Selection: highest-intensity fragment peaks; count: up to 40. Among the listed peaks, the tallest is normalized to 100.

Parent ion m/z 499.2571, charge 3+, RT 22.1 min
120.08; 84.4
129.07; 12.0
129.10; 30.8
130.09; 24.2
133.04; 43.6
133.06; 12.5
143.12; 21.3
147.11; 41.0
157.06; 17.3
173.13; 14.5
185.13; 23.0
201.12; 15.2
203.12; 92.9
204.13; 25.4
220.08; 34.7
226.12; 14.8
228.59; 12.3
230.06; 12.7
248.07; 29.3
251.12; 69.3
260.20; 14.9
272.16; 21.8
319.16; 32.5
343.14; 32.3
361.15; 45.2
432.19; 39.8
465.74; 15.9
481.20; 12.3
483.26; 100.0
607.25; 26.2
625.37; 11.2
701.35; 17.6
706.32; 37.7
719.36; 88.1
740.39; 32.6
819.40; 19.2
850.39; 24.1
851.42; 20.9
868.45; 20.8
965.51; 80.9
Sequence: C[Carbamidomethyl]SLAVPQDEHVIK
Probability: 99%
PTMs: carbamidomethylation on C1
Molecular formula: C64H106N18O21S
Calculated mass: 1494.7501 Da
Mass error: -0.4 ppm
Intensity explained: 59%
Cleavages seen: 9 of 12
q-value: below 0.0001
Protein: Zinc finger CCCH domain-containing protein 7A (ZC3H7A, Q8IWR0)
Taxon: Homo sapiens
Neutral mass: 1494.749 Da
Residues whose order the peaks leave open: C1-S2, E9-V11
Interpreted peaks:
- 147.11: y(1)
- 260.20: y(2)
- 625.37: y(5)
- 740.39: y(6)
- 868.45: y(7)
- 965.51: y(8)
- 483.26: y(8) 2+
- 248.07: b(2)
- 361.15: b(3)
- 432.19: b(4)
- 129.10: y(1)-H2O
- 130.09: y(1)-NH3
- 851.42: y(7)-NH3
- 230.06: b(2)-H2O
- 343.14: b(3)-H2O
- 133.04: a(1)
- 220.08: a(2)
- 173.13: internal SL-CO
- 185.13: internal LA
- 201.12: internal SL
- 226.12: internal PQ
- 272.16: internal SLA
- 481.20: internal DEHV
- 607.25: internal PQDEH
- 706.32: internal PQDEHV

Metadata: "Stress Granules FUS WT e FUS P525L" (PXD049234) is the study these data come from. The sample originates from Homo sapiens. Enzyme: trypsin. Precursors were fragmented using HCD; instrument: Orbitrap Exploris 480.